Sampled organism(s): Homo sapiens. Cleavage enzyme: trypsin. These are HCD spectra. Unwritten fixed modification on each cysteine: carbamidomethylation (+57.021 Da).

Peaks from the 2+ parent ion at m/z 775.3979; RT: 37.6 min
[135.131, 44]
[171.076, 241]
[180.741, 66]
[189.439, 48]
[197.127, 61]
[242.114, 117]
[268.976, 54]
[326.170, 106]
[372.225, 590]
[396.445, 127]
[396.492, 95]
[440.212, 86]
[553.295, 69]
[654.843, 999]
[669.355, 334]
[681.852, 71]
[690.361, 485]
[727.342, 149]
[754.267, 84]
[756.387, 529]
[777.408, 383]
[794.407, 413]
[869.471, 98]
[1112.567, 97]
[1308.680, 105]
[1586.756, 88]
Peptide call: (+42.01)-QAPVENISPEAPAGK
Confidence in the match: 99%
Competing matches: n/a
Formula: C67H108N18O24 | Calculated monoisotopic mass: 1548.7784 Da | Mass error: +1.8 ppm | Protein match: Uncharacterized protein C19orf44 (C19orf44, Q9H6X5) | Organism: Homo sapiens | Neutral mass: 1548.781 Da
Fragment ions:
[135.131, 44] none
[171.076, 241] b1+
[180.741, 66] none
[189.439, 48] none
[197.127, 61] int PV
[242.114, 117] b2+
[268.976, 54] none
[326.170, 106] int PVE
[372.225, 590] y4+
[396.445, 127] none
[396.492, 95] none
[440.212, 86] int PVEN
[553.295, 69] int PVENI
[654.843, 999] y13++
[669.355, 334] y7+
[681.852, 71] y14-NH3++
[690.361, 485] y14++
[727.342, 149] none
[754.267, 84] none
[756.387, 529] y8+
[777.408, 383] none
[794.407, 413] b7+
[869.471, 98] y9+
[1112.567, 97] y11+
[1308.680, 105] y13+
[1586.756, 88] none